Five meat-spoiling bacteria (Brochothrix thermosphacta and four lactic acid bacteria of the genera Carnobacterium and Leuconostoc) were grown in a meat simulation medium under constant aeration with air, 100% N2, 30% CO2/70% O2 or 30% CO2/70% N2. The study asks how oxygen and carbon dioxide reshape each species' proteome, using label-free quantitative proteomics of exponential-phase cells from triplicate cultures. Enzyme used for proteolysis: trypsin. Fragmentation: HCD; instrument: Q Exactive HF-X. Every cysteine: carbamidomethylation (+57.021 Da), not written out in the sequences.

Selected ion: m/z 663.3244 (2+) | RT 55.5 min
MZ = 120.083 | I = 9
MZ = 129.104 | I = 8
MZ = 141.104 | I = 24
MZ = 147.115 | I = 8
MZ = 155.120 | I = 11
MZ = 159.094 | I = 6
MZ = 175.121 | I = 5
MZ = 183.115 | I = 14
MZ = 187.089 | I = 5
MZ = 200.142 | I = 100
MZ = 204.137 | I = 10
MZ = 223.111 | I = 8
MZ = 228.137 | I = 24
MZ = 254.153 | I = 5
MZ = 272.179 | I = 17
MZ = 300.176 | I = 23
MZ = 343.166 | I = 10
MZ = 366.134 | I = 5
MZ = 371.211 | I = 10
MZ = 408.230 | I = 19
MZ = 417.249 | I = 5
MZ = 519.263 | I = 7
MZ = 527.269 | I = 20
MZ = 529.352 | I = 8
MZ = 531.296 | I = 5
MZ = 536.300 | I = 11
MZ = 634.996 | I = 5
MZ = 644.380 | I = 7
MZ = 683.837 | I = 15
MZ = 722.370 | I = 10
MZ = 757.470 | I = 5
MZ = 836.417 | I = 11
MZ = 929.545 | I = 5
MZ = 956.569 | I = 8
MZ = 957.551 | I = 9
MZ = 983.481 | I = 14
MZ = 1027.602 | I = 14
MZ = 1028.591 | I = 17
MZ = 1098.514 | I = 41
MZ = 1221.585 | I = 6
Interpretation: NIDFNWQGFGK
Reliability: 99%
Chemical formula: C62H84N16O17; Calculated monoisotopic mass: 1324.6200 Da; Mass error: +10.7 ppm; Cleavages seen: 7 of 10; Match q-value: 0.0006; Source protein: Thiol reductant ABC exporter subunit CydD (cydD, A0AAW9JNL5); Species: Carnobacterium maltaromaticum; Order not fixed by the main ion series: N1-I2, W6-Q7, G8-F9
Matched peaks: 120.083 = immonium F; 129.104 = y1-H2O; 147.115 = y1; 159.094 = immonium W; 200.142 = a2; 204.137 = y2; 228.137 = b2; 343.166 = b3; 408.230 = y4; 519.263 = y5-NH3; 722.370 = y6; 836.417 = y7; 983.481 = y8; 1098.514 = y9
Further peaks fit a co-eluting peptide: LWAAQLINAAQK (2+), giving 300.176 = b2; 371.211 = b3; 417.249 = y4; 531.296 = y5; 644.380 = y6; 757.470 = y7; 956.569 = y9; 1027.602 = y10